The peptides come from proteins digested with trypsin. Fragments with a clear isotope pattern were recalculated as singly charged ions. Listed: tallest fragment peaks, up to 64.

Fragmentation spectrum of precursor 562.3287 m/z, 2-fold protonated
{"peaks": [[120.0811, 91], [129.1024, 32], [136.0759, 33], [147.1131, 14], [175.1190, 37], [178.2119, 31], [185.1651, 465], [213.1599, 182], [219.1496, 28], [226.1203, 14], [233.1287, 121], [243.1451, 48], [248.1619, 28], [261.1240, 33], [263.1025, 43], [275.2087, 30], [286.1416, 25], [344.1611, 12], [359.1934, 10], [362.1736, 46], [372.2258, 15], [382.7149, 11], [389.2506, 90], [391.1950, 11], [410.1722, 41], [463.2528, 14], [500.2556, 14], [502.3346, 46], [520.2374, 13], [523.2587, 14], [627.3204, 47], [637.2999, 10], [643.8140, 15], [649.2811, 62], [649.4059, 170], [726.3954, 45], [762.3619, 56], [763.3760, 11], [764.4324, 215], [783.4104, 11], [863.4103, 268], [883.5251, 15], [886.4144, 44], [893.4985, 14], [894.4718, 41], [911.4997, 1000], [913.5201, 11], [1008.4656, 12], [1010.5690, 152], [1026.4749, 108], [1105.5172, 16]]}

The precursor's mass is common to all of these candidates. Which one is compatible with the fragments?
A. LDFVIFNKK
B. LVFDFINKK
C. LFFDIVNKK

B, peptide LVFDFINKK. A count of matched b and y ions gives 5 for A, 10 for B and 5 for C.

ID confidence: secure, 99%
Annotation: 120.0811 (immonium F) | 129.1024 (y1-H2O+) | 147.1131 (y1+) | 185.1651 (a2+) | 213.1599 (b2+) | 243.1451 (int NK) | 263.1025 (int FD) | 275.2087 (y2+) | 362.1736 (int VFD) | 372.2258 (y3-NH3+) | 382.7149 (y6++) | 389.2506 (y3+) | 410.1722 (int FDF) | 502.3346 (y4+) | 523.2587 (int FDFI) | 649.4059 (y5+) | 764.4324 (y6+) | 893.4985 (y7-H2O+) | 894.4718 (y7-NH3+) | 911.4997 (y7+) | 1010.5690 (y8+)